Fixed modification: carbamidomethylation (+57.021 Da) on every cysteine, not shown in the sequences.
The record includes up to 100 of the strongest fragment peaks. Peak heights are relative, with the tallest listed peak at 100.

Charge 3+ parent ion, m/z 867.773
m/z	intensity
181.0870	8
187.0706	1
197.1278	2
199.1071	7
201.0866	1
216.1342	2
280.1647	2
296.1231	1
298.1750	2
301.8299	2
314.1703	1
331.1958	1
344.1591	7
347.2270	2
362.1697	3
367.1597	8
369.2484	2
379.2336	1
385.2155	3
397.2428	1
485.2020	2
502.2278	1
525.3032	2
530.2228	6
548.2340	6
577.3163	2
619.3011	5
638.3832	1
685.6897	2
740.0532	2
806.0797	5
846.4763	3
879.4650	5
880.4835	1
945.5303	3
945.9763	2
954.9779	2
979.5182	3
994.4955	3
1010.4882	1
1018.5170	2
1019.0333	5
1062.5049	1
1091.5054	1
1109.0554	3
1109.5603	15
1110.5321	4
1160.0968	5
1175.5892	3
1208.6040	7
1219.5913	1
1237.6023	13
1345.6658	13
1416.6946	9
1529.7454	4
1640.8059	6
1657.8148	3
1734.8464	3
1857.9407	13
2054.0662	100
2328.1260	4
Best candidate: ADPTYPVTVQLAHVDDSSKTETVK, probability 0.99
PTMs: none
Monoisotopic mass: 2600.2970 Da
Matched intensity: 68%
Bond coverage: 12 of 23
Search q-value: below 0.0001
Protein match: Phenol 2-monooxygenase (SMACR_06784, A0A8S8ZNQ0)
Residues: 150-173
Neutral mass: 2600.297 Da
Annotated peaks: [(347.2270, "y3"), (577.3163, "y5"), (879.4650, "y8"), (994.4955, "y9"), (1208.6040, "y11"), (1345.6658, "y12"), (1416.6946, "y13"), (1657.8148, "y15"), (1857.9407, "y17"), (2054.0662, "y19"), (1109.0554, "y20++"), (187.0706, "b2"), (548.2340, "b5"), (1091.5054, "y10-H2O"), (1640.8059, "y15-NH3"), (1018.5170, "y19-H2O++"), (1019.0333, "y19-NH3++"), (367.1597, "b4-H2O"), (530.2228, "b5-H2O"), (1219.5913, "b23-NH3++"), (197.1278, "internal PV"), (199.1071, "internal PT"), (216.1342, "internal SK"), (280.1647, "internal PVT-H2O"), (298.1750, "internal PVT"), (344.1591, "internal PTY-H2O"), (362.1697, "internal PTY"), (397.2428, "internal PVTV"), (525.3032, "internal PVTVQ"), (638.3832, "internal PVTVQL")]

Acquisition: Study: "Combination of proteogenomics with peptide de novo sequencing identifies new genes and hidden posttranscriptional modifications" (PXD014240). The biological source of the sample is Sordaria macrospora. Conditions of this sample: strain: R19027 (wild type); genotype: wild type; genome: PRJNA391581; material: mycelium; time: 7 days; medium: BMM liquid medium; method: trypsin digestion, pH 8. Digestion enzyme: trypsin.